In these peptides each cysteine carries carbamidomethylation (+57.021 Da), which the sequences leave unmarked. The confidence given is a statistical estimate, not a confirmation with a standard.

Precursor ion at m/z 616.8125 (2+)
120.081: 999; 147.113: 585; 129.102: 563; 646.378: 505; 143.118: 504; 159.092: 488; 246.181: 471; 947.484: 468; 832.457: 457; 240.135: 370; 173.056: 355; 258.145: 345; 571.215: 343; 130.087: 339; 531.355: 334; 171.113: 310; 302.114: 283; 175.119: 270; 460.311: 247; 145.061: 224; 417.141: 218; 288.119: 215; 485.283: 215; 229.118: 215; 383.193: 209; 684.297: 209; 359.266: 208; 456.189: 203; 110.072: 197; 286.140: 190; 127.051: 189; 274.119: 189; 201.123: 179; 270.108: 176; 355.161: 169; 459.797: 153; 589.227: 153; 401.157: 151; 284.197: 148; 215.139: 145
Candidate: DGLDWDATIVK - 0.99
Elemental formula: C55H85N13O19 | Monoisotopic mass: 1231.6085 Da | Bond coverage: 9 of 10 | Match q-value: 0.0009
Fragment ions:
120.081: 999 = ?; 147.113: 585 = y1; 129.102: 563 = y1-H2O; 646.378: 505 = y6; 143.118: 504 = internal-GL-CO; 159.092: 488 = W immonium; 246.181: 471 = y2; 947.484: 468 = y8; 832.457: 457 = y7; 240.135: 370 = ?; 173.056: 355 = b2; 258.145: 345 = a3; 571.215: 343 = ?; 130.087: 339 = y1-NH3; 531.355: 334 = y5; 171.113: 310 = internal-GL; 302.114: 283 = internal-DW; 175.119: 270 = ?; 460.311: 247 = y4; 145.061: 224 = a2; 417.141: 218 = internal-DWD; 288.119: 215 = internal-DAT; 485.283: 215 = ?; 229.118: 215 = internal-LD; 383.193: 209 = ?; 684.297: 209 = ?; 359.266: 208 = y3; 456.189: 203 = ?; 110.072: 197 = ?; 286.140: 190 = b3; 127.051: 189 = ?; 274.119: 189 = internal-DW-CO; 201.123: 179 = internal-LD-CO; 270.108: 176 = internal-DAT-H2O; 355.161: 169 = ?; 459.797: 153 = ?; 589.227: 153 = ?; 401.157: 151 = ?; 284.197: 148 = ?; 215.139: 145 = internal-TI

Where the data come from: In terms of species, the sample is from Methylomonas sp. Sample conditions: strain: DH-1; material: cells; medium: nitrate mineral salts medium with 20% methane. Peptides were produced with trypsin as the protease. How were the spectra acquired? On Q Exactive Plus, using HCD.